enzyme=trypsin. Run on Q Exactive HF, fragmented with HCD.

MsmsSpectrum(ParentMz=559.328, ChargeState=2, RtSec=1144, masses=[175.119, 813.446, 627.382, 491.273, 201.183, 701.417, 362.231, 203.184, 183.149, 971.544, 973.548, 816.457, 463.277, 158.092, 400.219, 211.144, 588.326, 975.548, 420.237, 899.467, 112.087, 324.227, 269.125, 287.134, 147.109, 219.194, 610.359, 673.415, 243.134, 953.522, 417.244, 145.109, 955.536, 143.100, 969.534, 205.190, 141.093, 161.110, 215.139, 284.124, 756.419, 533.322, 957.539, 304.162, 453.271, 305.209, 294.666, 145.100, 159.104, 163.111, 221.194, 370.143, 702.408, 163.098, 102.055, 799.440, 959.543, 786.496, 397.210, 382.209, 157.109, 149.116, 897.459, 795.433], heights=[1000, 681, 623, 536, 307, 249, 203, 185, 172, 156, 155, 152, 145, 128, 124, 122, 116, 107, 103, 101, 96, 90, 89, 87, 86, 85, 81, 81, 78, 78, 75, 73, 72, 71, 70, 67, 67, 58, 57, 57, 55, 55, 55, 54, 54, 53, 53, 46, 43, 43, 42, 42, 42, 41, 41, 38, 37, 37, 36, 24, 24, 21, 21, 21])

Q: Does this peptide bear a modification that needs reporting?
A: Yes. Modification entry: an iTRAQ 8-plex tag on the N-terminus.

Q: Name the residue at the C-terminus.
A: R, that is, arginine.

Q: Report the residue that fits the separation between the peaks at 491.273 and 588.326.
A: It works out to 97.053, which fits proline (P) (residue mass 97.053).

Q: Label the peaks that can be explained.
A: 102.055 -> E immonium, 112.087 -> R-NH3 immonium, 157.109 -> y1-H2O, 158.092 -> y1-NH3, 175.119 -> y1, 183.149 -> int. PI-CO, 211.144 -> int. PI, 215.139 -> int. LE-CO, 243.134 -> int. LE, 287.134 -> y2-NH3, 304.162 -> y2, 305.209 -> cleaved tag, 324.227 -> int. PIL, 362.231 -> b1, 400.219 -> y3-NH3, 417.244 -> y3, 453.271 -> int. EPIL, 463.277 -> a2, 491.273 -> b2, 588.326 -> b3, 610.359 -> y5-NH3, 627.382 -> y5, 673.415 -> a4, 701.417 -> b4, 756.419 -> y6

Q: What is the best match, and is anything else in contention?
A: [iTRAQ8plex]-GEPILER, firm, 99%

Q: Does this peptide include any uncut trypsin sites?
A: None were missed.